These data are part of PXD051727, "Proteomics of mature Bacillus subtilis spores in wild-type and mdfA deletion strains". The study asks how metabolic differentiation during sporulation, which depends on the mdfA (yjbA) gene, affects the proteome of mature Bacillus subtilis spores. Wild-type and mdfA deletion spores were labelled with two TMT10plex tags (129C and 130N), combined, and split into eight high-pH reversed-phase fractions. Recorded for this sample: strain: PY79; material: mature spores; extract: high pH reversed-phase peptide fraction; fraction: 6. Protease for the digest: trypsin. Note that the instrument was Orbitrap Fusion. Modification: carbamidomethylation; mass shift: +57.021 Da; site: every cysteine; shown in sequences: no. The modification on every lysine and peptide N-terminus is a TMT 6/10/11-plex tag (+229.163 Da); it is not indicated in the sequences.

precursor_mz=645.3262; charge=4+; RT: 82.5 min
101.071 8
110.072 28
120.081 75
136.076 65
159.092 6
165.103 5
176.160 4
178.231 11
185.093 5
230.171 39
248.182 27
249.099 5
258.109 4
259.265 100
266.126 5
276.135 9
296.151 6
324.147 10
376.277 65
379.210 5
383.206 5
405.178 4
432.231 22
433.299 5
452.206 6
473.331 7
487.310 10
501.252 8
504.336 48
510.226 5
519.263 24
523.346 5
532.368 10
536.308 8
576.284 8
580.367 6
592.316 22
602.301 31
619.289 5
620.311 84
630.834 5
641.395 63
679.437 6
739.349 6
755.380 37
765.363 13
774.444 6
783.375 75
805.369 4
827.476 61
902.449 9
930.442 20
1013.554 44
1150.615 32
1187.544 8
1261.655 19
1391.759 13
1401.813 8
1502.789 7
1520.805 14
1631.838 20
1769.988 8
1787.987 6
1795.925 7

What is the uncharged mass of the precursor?
Applying (m/z − 1.00728) × 4 yields 2577.276 Da.

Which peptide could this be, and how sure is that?
SDSTYFQEIQHWWHQK - 0.99

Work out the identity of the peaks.
620.31 [b4], 783.38 [b5], 120.08 [immonium F], 136.08 [immonium Y], 376.28 [y1], 641.40 [y3], 827.48 [y4], 504.34 [y2], 1013.55 [y5], 230.17 [cleaved tag], 755.38 [a5], 1150.62 [y6], 602.30 [b4-H2O], 110.07 [immonium H], 519.26 [b3], 592.32 [a4], 432.23 [b2], 930.44 [b6], 1631.84 [y10-NH3], 1261.66 [y7-NH3], 1520.81 [y9], 765.36 [b5-H2O], 1391.76 [y8], 324.15 [internal-HW], 487.31 [y2-NH3], 276.14 [internal-FQ], 902.45 [a6], 101.07 [immonium Q], 501.25 [b3-H2O], 1187.54 [b8], 1795.93 [y11], 1502.79 [y9-H2O], 159.09 [immonium W], 452.21 [internal-QHW], 296.15 [internal-HW-CO], 266.13 [internal-QH], 379.21 [internal-IQH], 510.23 [internal-HWW], 258.11 [internal-QE], 405.18 [internal-FQE]

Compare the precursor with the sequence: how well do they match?
The theoretical value, m/z 645.3274, yields a relative error of -1.9 ppm.